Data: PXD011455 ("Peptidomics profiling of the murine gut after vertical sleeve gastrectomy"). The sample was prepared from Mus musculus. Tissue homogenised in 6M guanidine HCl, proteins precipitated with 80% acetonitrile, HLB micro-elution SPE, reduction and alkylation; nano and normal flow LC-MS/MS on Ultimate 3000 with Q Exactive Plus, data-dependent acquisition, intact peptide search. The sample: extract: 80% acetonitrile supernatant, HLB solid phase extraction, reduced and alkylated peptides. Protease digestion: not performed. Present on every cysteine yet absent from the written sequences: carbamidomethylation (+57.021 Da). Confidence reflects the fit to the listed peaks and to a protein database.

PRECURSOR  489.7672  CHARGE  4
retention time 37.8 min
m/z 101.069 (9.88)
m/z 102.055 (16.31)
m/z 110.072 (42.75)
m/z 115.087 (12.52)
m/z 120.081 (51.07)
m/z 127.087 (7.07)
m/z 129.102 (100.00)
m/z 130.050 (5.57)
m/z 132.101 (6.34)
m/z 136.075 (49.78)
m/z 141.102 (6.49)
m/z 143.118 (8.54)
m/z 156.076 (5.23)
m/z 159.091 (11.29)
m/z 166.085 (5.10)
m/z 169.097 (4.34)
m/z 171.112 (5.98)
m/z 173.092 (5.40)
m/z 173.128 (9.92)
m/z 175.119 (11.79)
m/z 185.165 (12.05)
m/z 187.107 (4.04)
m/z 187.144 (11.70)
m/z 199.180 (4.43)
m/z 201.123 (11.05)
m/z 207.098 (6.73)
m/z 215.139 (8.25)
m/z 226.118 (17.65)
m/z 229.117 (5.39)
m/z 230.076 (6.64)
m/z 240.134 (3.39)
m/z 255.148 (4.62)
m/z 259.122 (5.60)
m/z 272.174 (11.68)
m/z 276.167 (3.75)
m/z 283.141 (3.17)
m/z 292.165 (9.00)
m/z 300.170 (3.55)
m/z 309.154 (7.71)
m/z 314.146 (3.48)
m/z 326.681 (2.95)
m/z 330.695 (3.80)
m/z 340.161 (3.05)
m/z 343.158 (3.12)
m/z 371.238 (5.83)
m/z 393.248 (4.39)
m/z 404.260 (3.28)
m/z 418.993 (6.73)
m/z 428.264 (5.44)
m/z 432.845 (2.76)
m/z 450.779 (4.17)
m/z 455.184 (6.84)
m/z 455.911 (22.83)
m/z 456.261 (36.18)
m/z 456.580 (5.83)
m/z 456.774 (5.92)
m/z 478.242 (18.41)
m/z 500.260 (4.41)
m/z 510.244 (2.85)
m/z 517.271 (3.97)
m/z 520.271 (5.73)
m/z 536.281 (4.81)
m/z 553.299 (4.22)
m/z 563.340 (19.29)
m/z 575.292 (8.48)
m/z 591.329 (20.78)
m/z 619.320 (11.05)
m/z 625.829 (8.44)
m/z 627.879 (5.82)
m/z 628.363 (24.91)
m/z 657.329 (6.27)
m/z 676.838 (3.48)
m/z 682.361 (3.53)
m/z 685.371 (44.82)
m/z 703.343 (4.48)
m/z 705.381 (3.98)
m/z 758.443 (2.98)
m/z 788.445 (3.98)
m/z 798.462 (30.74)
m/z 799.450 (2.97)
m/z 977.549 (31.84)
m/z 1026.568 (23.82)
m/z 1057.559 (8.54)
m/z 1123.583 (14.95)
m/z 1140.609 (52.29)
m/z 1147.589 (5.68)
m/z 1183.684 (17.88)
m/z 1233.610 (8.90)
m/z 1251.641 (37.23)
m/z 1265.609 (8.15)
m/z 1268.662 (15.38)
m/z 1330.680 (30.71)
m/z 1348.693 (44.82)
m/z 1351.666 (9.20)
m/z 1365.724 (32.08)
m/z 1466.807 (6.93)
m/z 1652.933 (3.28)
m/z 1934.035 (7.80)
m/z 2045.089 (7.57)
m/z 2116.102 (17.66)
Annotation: 1140.609 y10+, 136.075 imm. Y, 685.371 y6+, 1348.693 y12-NH3+, 110.072 imm. H, 1251.641 y11-NH3+, 1365.724 y12+, 798.462 y7+, 1026.568 y9+, 455.911 y12+++, 591.329 b4+, 478.242 b3+, 226.118 int. PQ, 1268.662 y11+, 1123.583 y10-NH3+, 175.119 y1+, 272.174 int. WI-CO, 159.091 imm. W, 201.123 int. DL-CO, 292.165 b2+, 143.118 int. LG-CO, 625.829 y11-H2O++, 455.184 int. PQND, 230.076 int. ND, 171.112 int. LG, 428.264 int. KWI, 229.117 int. DL, 276.167 y2+, 300.170 int. WI, 404.260 y3+, 343.158 int. NDL, 340.161 int. PQN
Leading candidate: YKWIPQNDLLGHSKTR
How sure: 0.99
Mods: none; Theoretical neutral mass: 1955.0377 Da; Mass error: +1.0 ppm; Matched intensity: 46%; Protein match: UDP-glucuronosyltransferase (Ugt2b34, Q8K154); Position in protein: 357-372; Precursor neutral mass: 1955.040 Da